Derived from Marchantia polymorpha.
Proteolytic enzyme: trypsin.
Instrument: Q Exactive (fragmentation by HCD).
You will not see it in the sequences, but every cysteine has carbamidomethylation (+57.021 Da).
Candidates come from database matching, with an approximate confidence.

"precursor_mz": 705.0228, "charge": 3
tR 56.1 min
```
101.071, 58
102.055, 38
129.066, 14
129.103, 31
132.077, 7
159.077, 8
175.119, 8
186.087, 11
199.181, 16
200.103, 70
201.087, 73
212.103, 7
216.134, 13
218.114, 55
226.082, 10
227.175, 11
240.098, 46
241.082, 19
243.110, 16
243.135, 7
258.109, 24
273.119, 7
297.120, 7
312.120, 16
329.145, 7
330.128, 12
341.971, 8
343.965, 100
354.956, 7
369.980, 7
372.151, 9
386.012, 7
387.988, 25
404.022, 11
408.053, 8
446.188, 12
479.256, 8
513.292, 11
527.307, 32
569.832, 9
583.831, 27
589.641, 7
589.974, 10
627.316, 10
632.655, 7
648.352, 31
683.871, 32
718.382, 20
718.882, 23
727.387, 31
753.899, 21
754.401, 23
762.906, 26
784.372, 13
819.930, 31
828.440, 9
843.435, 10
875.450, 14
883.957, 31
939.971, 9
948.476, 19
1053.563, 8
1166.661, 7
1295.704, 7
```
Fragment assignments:
  218.114 y2 +QA
  216.134 b2 +SK
  446.188 b4 +DD
  843.435 b7 +LRQ
  1053.563 b9 +PL
  1166.661 b10 +L
  583.831 b10(2+)
  1295.704 b11 +E
  648.352 b11(2+)
  683.871 b12(2+) +A
  727.387 b13(2+) +S
  762.906 b14(2+) +A
  819.930 b15(2+) +N
  883.957 b16(2+) +Q
  948.476 b17(2+) +E
  200.103 y2-H2O
  201.087 y2-NH3
  329.145 y3-H2O
  330.128 y3-NH3
  718.382 b13-H2O(2+)
  718.882 b13-NH3(2+)
  753.899 b14-H2O(2+)
  754.401 b14-NH3(2+)
  875.450 b16-NH3(2+)
  939.971 b17-NH3(2+)
  159.077 internal AS
  186.087 internal AN
  199.181 internal LL-CO
  227.175 internal LL
  240.098 internal QE-H2O
  243.110 internal NQ
  243.135 internal LE
  258.109 internal QE
  273.119 internal SAN
  372.151 internal NQE
  101.071 Q immonium
  102.055 E immonium
Likeliest peptide: SKDDLRQPLLEASANQEQA, 99%
Chemical formula: C87H145N27O34 | Precursor error: +0.9 ppm | Intensity explained: 68% | Bond coverage: 12 of 18 | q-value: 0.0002 | Measured neutral mass: 2112.047 Da | Order not shown by the fragments: S1-K2, L5-Q7, P8-L9, Q18-A19